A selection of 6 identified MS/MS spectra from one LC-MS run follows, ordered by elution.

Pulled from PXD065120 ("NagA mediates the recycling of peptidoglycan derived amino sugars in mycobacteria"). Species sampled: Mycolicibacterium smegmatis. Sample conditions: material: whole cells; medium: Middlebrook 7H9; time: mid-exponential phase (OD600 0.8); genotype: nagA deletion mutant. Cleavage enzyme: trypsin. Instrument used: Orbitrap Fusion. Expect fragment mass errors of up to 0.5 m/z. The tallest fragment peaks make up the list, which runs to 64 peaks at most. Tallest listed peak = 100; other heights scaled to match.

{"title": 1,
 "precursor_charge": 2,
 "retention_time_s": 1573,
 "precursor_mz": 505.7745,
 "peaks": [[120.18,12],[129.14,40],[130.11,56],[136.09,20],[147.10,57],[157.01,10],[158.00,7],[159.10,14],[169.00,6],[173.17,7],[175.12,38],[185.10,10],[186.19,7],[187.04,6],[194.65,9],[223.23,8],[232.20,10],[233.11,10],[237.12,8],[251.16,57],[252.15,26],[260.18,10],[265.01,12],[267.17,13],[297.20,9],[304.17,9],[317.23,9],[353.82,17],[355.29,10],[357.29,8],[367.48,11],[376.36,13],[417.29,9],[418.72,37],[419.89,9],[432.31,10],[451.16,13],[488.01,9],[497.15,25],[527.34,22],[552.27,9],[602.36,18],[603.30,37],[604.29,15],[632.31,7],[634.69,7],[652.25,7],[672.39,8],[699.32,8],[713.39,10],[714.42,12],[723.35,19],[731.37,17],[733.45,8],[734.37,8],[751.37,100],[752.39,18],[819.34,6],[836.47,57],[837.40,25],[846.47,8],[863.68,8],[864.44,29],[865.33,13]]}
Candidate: FFRENGIK - 0.99
Share of listed intensity explained: 34%
Order not shown by the fragments: F2-R3, E4-N5
What each peak is: 129.14 [y1-H2O], 130.11 [y1-NH3], 147.10 [y1], 260.18 [y2], 267.17 [a2], 317.23 [y3], 432.31 [y7^2+], 451.16 [b3], 699.32 [y6-NH3], 733.45 [b6-H2O], 751.37 [b6], 752.39 [b6 M+1], 864.44 [b7], 865.33 [b7 M+1]

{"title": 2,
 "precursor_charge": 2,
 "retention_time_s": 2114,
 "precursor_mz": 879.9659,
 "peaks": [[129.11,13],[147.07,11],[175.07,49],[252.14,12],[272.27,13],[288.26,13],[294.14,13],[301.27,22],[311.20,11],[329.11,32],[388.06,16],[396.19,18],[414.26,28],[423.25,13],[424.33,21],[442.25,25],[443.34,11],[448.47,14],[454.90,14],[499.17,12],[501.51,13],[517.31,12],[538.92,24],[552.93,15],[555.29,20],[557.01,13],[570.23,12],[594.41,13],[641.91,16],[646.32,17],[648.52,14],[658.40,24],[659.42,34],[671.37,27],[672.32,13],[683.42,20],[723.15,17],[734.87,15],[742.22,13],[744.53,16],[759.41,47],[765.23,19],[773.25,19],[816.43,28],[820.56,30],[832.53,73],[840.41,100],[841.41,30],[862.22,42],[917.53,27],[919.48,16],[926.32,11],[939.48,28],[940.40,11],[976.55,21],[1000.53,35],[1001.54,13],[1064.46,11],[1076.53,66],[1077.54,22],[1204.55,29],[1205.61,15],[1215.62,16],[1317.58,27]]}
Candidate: LGTGILQHVGHEENVR - 0.99
Share of listed intensity explained: 51%
Order not shown by the fragments: L1-T3, E13-V15
What each peak is: 175.07 [y1], 272.27 [b3], 301.27 [a4], 311.20 [b4-H2O], 329.11 [b4], 414.26 [a5], 424.33 [b5-H2O], 442.25 [b5], 517.31 [y4], 538.92 [y9^2+], 555.29 [b6], 646.32 [y5], 659.42 [y11^2+], 683.42 [b7], 744.53 [y13^2+], 820.56 [b8], 840.41 [y7], 841.41 [y7 M+1], 919.48 [b9], 939.48 [y8], 940.40 [y8 M+1], 976.55 [b10], 1076.53 [y9], 1077.54 [y9 M+1], 1204.55 [y10], 1205.61 [y10 M+1], 1317.58 [y11]

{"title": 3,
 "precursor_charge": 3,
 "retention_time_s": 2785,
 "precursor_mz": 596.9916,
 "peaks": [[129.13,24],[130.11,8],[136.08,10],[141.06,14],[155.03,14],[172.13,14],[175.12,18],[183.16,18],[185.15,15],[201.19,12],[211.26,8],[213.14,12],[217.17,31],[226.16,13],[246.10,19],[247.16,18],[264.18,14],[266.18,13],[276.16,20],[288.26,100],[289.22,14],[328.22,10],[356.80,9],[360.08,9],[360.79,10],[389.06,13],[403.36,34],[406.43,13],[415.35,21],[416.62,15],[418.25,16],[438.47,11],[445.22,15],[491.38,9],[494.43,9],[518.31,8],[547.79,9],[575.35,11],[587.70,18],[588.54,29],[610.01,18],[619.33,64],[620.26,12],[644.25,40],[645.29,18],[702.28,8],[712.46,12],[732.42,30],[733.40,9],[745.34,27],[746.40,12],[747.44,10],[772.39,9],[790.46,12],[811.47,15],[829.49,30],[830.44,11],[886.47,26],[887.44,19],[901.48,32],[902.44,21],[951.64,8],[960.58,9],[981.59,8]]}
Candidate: APGAHKLDIGPITDDIR - 0.99
Share of listed intensity explained: 38%
Order not shown by the fragments: A1-G3, A4-D8
What each peak is: 141.06 [a2], 175.12 [y1], 226.16 [b3], 288.26 [y2], 403.36 [y3], 415.35 [y7^2+], 518.31 [y4], 619.33 [y5], 620.26 [y5 M+1], 732.42 [y6], 733.40 [y6 M+1], 790.46 [b8], 829.49 [y7], 830.44 [y7 M+1], 886.47 [y8], 887.44 [y8 M+1], 960.58 [b10], 981.59 [y9-H2O]

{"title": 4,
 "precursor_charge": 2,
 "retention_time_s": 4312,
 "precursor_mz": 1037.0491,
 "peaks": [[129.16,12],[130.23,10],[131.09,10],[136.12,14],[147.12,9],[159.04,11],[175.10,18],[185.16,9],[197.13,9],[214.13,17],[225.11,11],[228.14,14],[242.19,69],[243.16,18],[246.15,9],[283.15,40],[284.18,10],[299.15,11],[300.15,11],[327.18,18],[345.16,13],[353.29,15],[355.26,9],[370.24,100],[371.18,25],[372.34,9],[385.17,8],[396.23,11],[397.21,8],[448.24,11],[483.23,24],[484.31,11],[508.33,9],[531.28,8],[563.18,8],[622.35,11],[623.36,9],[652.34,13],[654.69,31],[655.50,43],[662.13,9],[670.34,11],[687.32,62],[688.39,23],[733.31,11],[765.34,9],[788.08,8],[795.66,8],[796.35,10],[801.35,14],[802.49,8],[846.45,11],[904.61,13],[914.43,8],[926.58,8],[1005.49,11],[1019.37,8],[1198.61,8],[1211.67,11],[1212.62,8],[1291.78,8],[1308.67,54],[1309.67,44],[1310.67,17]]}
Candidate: LQQIPGQPPSLLNPPTGC[Carbamidomethyl]R - 0.99
Share of listed intensity explained: 53%
Order not shown by the fragments: L1-Q2, P5-Q7, P9-L11, P14-C18
What each peak is: 175.10 [y1], 214.13 [a2], 225.11 [b2-NH3], 242.19 [b2], 353.29 [b3-NH3], 370.24 [b3], 371.18 [b3 M+1], 483.23 [b4], 563.18 [b5-NH3], 654.69 [y12^2+], 670.34 [y6-NH3], 687.32 [y6], 688.39 [y6 M+1], 765.34 [b7], 801.35 [y7], 802.49 [y7 M+1], 914.43 [y8], 1211.67 [y11], 1212.62 [y11 M+1], 1291.78 [y12-NH3], 1308.67 [y12], 1309.67 [y12 M+1]

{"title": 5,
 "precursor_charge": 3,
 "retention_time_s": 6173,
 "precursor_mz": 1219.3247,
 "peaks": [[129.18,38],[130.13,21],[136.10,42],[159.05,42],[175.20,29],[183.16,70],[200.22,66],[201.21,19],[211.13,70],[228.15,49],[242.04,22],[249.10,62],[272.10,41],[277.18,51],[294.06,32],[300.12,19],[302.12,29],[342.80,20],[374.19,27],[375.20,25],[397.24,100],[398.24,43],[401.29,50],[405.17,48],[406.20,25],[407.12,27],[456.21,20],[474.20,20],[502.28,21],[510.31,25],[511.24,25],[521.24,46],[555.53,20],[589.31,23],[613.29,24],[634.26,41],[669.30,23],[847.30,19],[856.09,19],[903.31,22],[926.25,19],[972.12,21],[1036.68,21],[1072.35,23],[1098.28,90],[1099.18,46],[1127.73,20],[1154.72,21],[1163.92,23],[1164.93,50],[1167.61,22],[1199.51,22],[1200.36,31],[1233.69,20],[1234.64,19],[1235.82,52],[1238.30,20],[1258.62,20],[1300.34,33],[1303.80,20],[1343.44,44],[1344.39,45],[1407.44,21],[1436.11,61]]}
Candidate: YLPIWIGQSEAAAIALEQQGVEPARPLTHDLIR - 0.90
Share of listed intensity explained: 24%
Order not shown by the fragments: Y1-L2, I4-I6, S9-A11, A12-I14, L16-D30
What each peak is: 136.10 [imm(Y)], 159.05 [imm(W)], 175.20 [y1], 249.10 [a2], 277.18 [b2], 374.19 [b3], 401.29 [y3], 1036.68 [y18^2+], 1072.35 [y19^2+], 1199.51 [y22^2+], 1258.62 [b11], 1343.44 [y25^2+], 1407.44 [y26^2+], 1436.11 [y27^2+]

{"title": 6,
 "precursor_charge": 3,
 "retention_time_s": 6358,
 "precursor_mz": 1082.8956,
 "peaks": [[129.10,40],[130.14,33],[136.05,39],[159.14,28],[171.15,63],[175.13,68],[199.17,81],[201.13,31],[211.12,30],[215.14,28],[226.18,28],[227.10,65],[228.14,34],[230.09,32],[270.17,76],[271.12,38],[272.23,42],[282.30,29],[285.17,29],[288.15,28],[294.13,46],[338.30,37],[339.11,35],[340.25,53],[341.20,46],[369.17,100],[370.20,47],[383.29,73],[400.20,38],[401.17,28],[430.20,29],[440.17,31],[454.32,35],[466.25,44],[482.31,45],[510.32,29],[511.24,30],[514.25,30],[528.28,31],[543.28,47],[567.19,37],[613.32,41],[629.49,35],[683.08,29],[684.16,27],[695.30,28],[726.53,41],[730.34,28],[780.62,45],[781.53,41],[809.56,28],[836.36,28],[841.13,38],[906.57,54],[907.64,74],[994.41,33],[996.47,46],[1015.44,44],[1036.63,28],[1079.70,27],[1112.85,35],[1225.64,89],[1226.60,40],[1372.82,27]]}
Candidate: QAAEVVGIPFDKYSQAGLFPIAYTIGTDFK - 0.90
Share of listed intensity explained: 18%
Order not shown by the fragments: Q1-E4, V5-K12, Y13-L18, P20-I21, A22-I25, T27-D28, F29-K30
What each peak is: 129.10 [y1-H2O], 136.05 [imm(Y)], 294.13 [y2], 400.20 [b4], 510.32 [y4], 567.19 [y5], 996.47 [y18^2+], 1015.44 [y9], 1225.64 [y11], 1226.60 [y11 M+1], 1372.82 [y12]